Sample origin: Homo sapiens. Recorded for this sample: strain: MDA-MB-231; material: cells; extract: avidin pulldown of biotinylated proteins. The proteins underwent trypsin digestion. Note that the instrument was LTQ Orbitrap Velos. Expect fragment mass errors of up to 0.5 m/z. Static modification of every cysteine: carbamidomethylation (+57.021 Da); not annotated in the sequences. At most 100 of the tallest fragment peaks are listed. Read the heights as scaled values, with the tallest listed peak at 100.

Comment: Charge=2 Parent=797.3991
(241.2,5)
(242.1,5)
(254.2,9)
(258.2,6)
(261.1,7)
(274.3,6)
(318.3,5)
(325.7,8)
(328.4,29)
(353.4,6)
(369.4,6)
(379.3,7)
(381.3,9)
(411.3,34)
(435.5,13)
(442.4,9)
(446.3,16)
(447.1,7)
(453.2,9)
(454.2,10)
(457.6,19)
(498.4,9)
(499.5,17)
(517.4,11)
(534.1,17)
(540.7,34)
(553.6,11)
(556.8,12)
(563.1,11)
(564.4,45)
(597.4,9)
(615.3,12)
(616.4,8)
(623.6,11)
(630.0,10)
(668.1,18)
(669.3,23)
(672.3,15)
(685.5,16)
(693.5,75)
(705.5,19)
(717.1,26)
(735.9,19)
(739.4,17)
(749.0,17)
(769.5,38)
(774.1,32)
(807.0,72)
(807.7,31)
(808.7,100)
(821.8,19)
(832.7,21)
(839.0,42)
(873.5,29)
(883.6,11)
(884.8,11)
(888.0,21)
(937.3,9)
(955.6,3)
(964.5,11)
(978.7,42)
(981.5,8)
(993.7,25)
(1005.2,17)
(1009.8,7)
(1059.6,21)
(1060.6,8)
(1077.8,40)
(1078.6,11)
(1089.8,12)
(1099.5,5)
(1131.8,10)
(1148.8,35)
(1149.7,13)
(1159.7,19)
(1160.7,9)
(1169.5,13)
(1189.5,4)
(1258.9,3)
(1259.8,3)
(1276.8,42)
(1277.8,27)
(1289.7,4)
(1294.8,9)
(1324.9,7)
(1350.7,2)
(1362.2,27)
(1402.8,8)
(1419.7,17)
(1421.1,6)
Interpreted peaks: 435.5: y3 +FLR; 564.4: y4 +E; 693.5: y5 +E; 978.7: y8 +DAV; 1077.8: y9 +V; 1148.8: y10 +A; 1276.8: y11 +Q; 318.3: b2 +(ac)-FQ; 446.3: b3 +Q; 517.4: b4 +A; 616.4: b5 +V; 1159.7: b10; 1419.7: b12 +FL; 1259.8: y11-NH3; 883.6: b8-H2O; 1289.7: b11-NH3; 1402.8: b12-NH3; 447.1: b3 13C; 1078.6: y9 13C; 1149.7: y10 13C; 1160.7: b10 13C; 1277.8: y11 13C
Best candidate: (ac)-FQQAVDAVEEFLR, 85%; or another sequence or form, 15%
Molecular formula: C72H108N18O23 | Calculated mass: 1592.7835 Da | Intensity explained: 29% | Protein match: Cytokine-like nuclear factor N-PAC (GLYR1, Q49A26) | Position in protein: 79-91 | Taxon: Homo sapiens | Residues the ladder does not order: F1-Q2, D6-V8, F11-L12